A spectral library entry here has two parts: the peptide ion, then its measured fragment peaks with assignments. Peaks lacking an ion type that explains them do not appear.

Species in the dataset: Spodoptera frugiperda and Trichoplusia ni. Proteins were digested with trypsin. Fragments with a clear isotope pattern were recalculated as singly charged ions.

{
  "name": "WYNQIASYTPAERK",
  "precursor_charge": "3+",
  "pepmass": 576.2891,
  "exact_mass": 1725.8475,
  "peaks": {"129.102": [6, "y1-H2O+"],"136.076": [43, "immonium Y"],"147.113": [7, "y1+"],"159.091": [19, "immonium W"],"322.155": [15, "a2+"],"447.170": [4, "b3-NH3+"],"503.295": [5, "y4+"],"559.310": [14, "y10-H2O++"],"600.348": [100, "y5+"],"701.406": [23, "y6+"],"951.489": [28, "y8+"],"1022.536": [26, "y9+"],"1135.601": [4, "y10+"]}
}
Certainty: 0.99

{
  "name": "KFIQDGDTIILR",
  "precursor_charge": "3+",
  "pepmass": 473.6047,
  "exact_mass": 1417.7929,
  "peaks": {"175.119": [23, "y1+"],"187.144": [7, "TI-CO internal"],"199.181": [4, "II-CO internal"],"215.140": [3, "TI internal"],"227.176": [3, "II internal"],"242.150": [4, "IQ internal"],"271.175": [6, "y2-NH3+"],"274.103": [3, "GDT internal"],"276.170": [4, "b2+"],"288.203": [27, "y2+"],"371.245": [3, "b3-H2O+"],"384.264": [3, "y3-NH3+"],"389.257": [11, "b3+"],"401.287": [100, "y3+"],"416.142": [3, "QDGD internal"],"500.289": [3, "b4-NH3+"],"514.371": [35, "y4+"],"517.315": [4, "b4+"],"615.419": [20, "y5+"],"632.340": [6, "b5+"],"712.433": [3, "y6-H2O+"],"730.443": [7, "y6+"],"786.378": [3, "b7-H2O+"],"804.389": [24, "b7+"],"877.439": [3, "a8+"],"884.481": [6, "y8-H2O+"],"887.422": [19, "b8-H2O+"],"902.492": [4, "y8+"],"905.438": [19, "b8+"],"1018.516": [3, "b9+"]}
}
Certainty: 0.99

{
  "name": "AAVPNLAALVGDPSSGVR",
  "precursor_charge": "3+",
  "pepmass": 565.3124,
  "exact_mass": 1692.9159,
  "peaks": {"143.082": [6, "b2+"],"175.119": [3, "y1+"],"185.165": [2, "LV-CO internal"],"197.129": [3, "VP internal"],"212.103": [7, "PN internal"],"213.161": [1, "LV internal"],"242.150": [3, "b3+"],"256.166": [1, "LAA internal"],"272.124": [3, "VGD internal"],"325.187": [9, "PNL internal"],"331.210": [1, "y3+"],"396.224": [7, "PNLA internal"],"418.241": [4, "y4+"],"467.262": [10, "PNLAA internal"],"505.272": [8, "y5+"],"580.345": [13, "PNLAAL internal"],"602.326": [100, "y6+"],"637.369": [6, "b7+"],"691.375": [2, "b8-NH3+"],"708.404": [11, "b8+"],"717.354": [8, "y7+"],"756.359": [1, "y8-H2O+"],"774.375": [48, "y8+"],"804.459": [2, "b9-NH3+"],"821.489": [7, "b9+"],"873.444": [18, "y9+"],"986.528": [7, "y10+"],"1057.564": [6, "y11+"],"1128.602": [5, "y12+"],"1241.690": [2, "y13+"]}
}
Certainty: 0.99